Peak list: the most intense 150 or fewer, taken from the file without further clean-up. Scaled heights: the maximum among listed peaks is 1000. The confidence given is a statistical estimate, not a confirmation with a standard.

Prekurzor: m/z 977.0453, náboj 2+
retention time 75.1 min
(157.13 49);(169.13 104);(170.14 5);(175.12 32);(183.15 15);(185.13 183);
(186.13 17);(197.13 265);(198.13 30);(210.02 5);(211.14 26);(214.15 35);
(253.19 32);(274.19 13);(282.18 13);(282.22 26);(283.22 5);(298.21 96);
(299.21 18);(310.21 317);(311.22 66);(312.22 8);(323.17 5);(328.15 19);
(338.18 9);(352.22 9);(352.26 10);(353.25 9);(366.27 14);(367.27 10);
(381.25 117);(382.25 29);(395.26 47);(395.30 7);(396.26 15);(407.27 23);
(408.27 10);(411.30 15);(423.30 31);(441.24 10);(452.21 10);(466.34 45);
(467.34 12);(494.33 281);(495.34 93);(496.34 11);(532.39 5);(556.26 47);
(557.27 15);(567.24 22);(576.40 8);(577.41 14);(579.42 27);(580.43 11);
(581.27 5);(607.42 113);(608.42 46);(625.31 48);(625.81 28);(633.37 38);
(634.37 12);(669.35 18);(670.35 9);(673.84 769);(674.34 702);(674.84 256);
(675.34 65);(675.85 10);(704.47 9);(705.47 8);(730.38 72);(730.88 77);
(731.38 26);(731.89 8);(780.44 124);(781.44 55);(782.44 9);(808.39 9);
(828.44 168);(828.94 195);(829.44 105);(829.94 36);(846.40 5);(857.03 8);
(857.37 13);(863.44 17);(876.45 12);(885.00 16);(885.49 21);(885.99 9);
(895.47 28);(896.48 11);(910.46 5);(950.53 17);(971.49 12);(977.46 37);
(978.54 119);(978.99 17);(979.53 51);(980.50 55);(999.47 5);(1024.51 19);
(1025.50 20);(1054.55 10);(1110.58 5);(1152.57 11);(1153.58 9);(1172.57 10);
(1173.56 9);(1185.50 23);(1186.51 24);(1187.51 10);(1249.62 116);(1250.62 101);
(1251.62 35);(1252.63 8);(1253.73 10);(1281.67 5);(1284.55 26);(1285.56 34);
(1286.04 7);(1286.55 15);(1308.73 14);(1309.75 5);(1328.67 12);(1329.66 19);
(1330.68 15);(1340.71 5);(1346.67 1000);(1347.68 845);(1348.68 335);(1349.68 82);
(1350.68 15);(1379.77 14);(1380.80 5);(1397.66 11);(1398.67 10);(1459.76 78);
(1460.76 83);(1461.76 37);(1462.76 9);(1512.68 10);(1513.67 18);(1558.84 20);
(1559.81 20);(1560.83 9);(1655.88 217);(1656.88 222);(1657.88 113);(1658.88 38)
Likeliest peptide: AIIPVLPPQEDFPYVVR, 0.99
Chemical formula: C94H145N21O24
Calculated mass: 1952.0771 Da
Mass error: -0.6 ppm
Explained intensity: 87%
Bonds covered: 13 of 16
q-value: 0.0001
Protein: Polyribonucleotide nucleotidyltransferase (pnp, P72659)
Location: 421-437
Precursor neutral mass: 1952.076 Da
Assigned peaks: 157.13 is a2, 169.13 is int(PV-28), 170.14 is int(PV-28) iso1, 175.12 is y1, 183.15 is int(IP-28), 185.13 is b2, 186.13 is b2 iso1, 197.13 is int(PV), 198.13 is int(PV) iso1, 211.14 is int(IP), 274.19 is y2, 298.21 is b3, 299.21 is b3 iso1, 310.21 is int(IPV), 311.22 is int(IPV) iso1, 312.22 is int(IPV) iso2, 323.17 is int(PPQ), 367.27 is a4, 395.26 is b4, 396.26 is b4 iso1, 407.27 is int(PVLP), 408.27 is int(PVLP) iso1, 423.30 is int(IIPV), 452.21 is int(PPQE), 466.34 is a5, 467.34 is a5 iso1, 494.33 is b5, 495.34 is b5 iso1, 496.34 is b5 iso2, 567.24 is int(PPQED), 579.42 is a6, 580.43 is a6 iso1, 607.42 is b6, 608.42 is b6 iso1, 625.31 is y10^2+, 625.81 is y10^2+ iso1, 633.37 is y5, 634.37 is y5 iso1, 673.84 is y11^2+, 674.34 is y11^2+ iso1, 674.84 is y11^2+ iso2, 675.34 is y11^2+ iso3, 704.47 is b7, 705.47 is b7 iso1, 730.38 is y12^2+, 730.88 is y12^2+ iso1, 731.38 is y12^2+ iso2, 731.89 is y12^2+ iso3, 780.44 is y6, 781.44 is y6 iso1, 782.44 is y6 iso2, 828.44 is y14^2+, 828.94 is y14^2+ iso1, 829.44 is y14^2+ iso2, 829.94 is y14^2+ iso3, 895.47 is y7, 896.48 is y7 iso1, 1024.51 is y8, 1152.57 is y9, 1153.58 is y9 iso1, 1249.62 is y10, 1250.62 is y10 iso1, 1251.62 is y10 iso2, 1252.63 is y10 iso3, 1328.67 is y11-18, 1329.66 is y11-18 iso1, 1330.68 is y11-18 iso2, 1346.67 is y11, 1347.68 is y11 iso1, 1348.68 is y11 iso2, 1349.68 is y11 iso3, 1459.76 is y12, 1460.76 is y12 iso1, 1461.76 is y12 iso2, 1462.76 is y12 iso3, 1558.84 is y13, 1655.88 is y14, 1656.88 is y14 iso1, 1657.88 is y14 iso2, 1658.88 is y14 iso3

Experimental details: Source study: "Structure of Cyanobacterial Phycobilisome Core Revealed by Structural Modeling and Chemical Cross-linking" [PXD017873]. The analysed material came from Synechocystis sp. PCC 6803 substr. GT-S. Protease used: trypsin. Measured on Q Exactive HF.